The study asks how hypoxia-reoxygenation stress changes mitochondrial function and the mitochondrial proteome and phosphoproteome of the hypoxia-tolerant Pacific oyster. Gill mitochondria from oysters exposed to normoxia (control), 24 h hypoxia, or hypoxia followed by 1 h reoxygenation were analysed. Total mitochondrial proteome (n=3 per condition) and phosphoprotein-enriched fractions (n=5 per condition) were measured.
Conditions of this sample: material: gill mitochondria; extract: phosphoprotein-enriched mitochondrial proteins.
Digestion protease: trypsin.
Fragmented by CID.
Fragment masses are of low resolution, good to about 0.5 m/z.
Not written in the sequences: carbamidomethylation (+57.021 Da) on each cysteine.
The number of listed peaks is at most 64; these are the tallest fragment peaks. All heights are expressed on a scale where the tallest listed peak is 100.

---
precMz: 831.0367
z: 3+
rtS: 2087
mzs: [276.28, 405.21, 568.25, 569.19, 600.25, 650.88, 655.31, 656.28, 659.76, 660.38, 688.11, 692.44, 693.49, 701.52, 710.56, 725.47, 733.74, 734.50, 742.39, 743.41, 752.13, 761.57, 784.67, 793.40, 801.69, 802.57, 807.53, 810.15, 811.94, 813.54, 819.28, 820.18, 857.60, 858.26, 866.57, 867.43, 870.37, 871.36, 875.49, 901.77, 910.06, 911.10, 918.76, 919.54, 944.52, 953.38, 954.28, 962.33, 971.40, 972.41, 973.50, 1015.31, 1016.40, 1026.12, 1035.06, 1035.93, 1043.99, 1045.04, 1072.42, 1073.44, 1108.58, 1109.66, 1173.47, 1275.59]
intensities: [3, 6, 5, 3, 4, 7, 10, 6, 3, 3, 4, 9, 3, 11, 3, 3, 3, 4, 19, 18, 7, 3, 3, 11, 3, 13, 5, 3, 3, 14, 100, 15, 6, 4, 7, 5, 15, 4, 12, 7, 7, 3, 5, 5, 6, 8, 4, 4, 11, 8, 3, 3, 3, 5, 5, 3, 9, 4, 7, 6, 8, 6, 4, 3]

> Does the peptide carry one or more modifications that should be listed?
Nope.

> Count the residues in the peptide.
A total of 25 residues.

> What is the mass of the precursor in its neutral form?
2490.088 Da, which is the difference m/z − 1.00728 multiplied by 3.

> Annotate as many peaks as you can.
y2 +TR 276.28 | y3 +E 405.21 | y4 +Y 568.25 | y5 +S 655.31 | y6 +S 742.39 | y7 +Q 870.37 | y8 +T 971.40 | y9 +T 1072.42 | y10 +T 1173.47 | b11 944.52 | b15^2 659.76 | b16^2 +T 710.56 | b19^2 +TTQ 875.49 | b21^2 +SS 962.33 | b22^2 +Y 1043.99 | b23^2 +E 1108.58 | b16-H2O^2 701.52 | b18-H2O^2 802.57 | b21-H2O^2 or y8-H2O 953.38 | y5 isotope 656.28 | y7 isotope 871.36 | y8 isotope 972.41

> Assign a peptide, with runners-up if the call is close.
- YHAGSGDGGAAATTTTTTQSSYETR, firm